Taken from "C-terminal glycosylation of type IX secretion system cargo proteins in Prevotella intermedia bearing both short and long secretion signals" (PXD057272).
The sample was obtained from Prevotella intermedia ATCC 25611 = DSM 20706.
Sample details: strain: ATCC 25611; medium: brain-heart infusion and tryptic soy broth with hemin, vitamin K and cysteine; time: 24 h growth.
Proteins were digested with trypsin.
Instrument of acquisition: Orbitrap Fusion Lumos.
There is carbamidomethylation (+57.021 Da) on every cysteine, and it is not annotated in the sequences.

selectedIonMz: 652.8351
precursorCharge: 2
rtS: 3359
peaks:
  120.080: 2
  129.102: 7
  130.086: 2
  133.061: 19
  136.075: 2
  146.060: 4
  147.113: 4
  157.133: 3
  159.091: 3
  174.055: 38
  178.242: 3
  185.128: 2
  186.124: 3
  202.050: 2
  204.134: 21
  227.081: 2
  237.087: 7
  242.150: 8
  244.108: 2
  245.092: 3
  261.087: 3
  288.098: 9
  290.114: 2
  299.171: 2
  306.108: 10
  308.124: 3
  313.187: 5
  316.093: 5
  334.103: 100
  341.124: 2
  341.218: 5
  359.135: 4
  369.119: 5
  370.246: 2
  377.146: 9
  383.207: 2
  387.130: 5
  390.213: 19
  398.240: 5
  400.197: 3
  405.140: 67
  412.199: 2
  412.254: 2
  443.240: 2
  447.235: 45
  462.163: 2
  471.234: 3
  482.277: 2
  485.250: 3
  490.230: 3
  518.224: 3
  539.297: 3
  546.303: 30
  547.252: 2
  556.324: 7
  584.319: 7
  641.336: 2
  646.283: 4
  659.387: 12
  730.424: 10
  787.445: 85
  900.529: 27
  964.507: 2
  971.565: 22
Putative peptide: DW[Dioxidation]AIGAIVGWGK
Estimated probability: 90%
Runners-up: nothing close
PTMs: dioxidation on W2; Elemental formula: C61H89N15O17; Calculated mass: 1303.6561 Da; Precursor mass error: -0.3 ppm; Matched intensity: 77%; Cleavages seen: 10 of 11; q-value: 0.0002
Fragment matches:
147.113: y1
204.134: y2
390.213: y3
447.235: y4
546.303: y5
659.387: y6
730.424: y7
787.445: y8
900.529: y9
971.565: y10
334.103: b2
405.140: b3
518.224: b4
646.283: b6
129.102: y1-H2O
130.086: y1-NH3
186.124: y2-H2O
316.093: b2-H2O
387.130: b3-H2O
306.108: a2
377.146: a3
490.230: a4
157.133: int(AI-CO)
185.128: int(AI)
242.150: int(AIG)
244.108: int(GW)
290.114: int(W[Dioxidation]A)
313.187: int(AIGA)
341.218: int(GAIV)
400.197: int(VGWG)
159.091: imm(W)